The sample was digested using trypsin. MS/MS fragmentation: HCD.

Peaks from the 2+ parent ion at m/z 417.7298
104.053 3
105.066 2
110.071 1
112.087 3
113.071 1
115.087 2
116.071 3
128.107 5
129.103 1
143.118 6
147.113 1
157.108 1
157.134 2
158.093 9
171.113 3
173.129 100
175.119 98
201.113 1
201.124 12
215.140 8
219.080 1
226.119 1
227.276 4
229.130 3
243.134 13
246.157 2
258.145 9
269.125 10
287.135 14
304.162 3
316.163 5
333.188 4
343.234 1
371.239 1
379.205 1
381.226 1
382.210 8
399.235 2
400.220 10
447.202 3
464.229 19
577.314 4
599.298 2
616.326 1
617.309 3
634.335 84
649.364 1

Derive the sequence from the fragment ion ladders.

Converting the precursor at m/z 417.7298 (2+) to neutral mass gives 833.445 Da.

In the y series, reading runs from the C-terminus and begins at water plus a proton (19.018):
y1 175.119: +156.101 = R
y2 246.157: +71.038 = A
y3 333.188: +87.031 = S
y4 464.229: +131.041 = M
y5 577.314: +113.085 = L/I
y6 634.335: +57.021 = G
Remaining mass between the last y ion and MH+: 200.12 = a gap that may be L/I + S, or T + V (this step gives no order)

Here is the b series, read from the N-terminus and starting from a proton (1.007):
b2 201.124: +200.117 = a gap that may be L/I + S, or T + V (this step gives no order)
b3 258.145: +57.021 = G

What the steps support is <200.117>GLMSAR; they leave the rest open. Any L could be I.

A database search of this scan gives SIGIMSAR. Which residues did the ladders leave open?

200.117 Da is SI, whose residues add up to 200.116.
The peptide's calculated mass is 833.443 Da.

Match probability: 99%
Peak labels: 175.119 (y1+), 246.157 (y2+), 333.188 (y3+), 464.229 (y4+), 577.314 (y5+), 634.335 (y6+), 201.124 (b2+), 258.145 (b3+), 157.108 (y1-H2O+), 158.093 (y1-NH3+), 229.130 (y2-NH3+), 316.163 (y3-NH3+), 447.202 (y4-NH3+), 616.326 (y6-H2O+), 617.309 (y6-NH3+), 173.129 (a2+), 143.118 (IG-CO internal), 171.113 (IG internal), 219.080 (MS internal), 104.053 (Imm-M), 112.087 (Imm-R-NH3)